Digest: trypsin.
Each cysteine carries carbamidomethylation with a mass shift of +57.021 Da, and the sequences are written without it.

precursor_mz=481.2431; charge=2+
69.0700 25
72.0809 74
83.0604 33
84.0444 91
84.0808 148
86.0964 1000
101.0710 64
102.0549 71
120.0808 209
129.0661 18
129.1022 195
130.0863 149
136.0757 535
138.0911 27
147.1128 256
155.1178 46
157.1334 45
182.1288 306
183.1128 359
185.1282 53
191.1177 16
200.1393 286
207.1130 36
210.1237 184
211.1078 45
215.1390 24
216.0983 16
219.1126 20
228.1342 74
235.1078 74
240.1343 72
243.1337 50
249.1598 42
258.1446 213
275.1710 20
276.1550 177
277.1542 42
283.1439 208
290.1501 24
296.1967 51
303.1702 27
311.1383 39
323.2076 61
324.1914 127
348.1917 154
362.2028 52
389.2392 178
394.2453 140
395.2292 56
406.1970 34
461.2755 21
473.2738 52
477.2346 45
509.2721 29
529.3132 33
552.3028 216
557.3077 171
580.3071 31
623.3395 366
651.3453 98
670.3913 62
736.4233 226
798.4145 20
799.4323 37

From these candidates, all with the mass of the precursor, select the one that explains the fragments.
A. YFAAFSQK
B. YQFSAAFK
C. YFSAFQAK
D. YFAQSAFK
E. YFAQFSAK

Option A: YFAAFSQK. Ion types: b and y; matched: 8 for A, 2 for B, 4 for C, 5 for D and 5 for E.

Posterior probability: 99%
Fragment annotation: 84.0444 = Q-NH3 immonium, 84.0808 = K-NH3 immonium, 101.0710 = Q immonium, 120.0808 = F immonium, 129.1022 = y1-H2O, 130.0863 = y1-NH3, 136.0757 = Y immonium, 147.1128 = y1, 258.1446 = y2-NH3, 275.1710 = y2, 283.1439 = a2, 290.1501 = int(FAA), 311.1383 = b2, 362.2028 = y3, 509.2721 = y4, 580.3071 = y5, 651.3453 = y6, 798.4145 = y7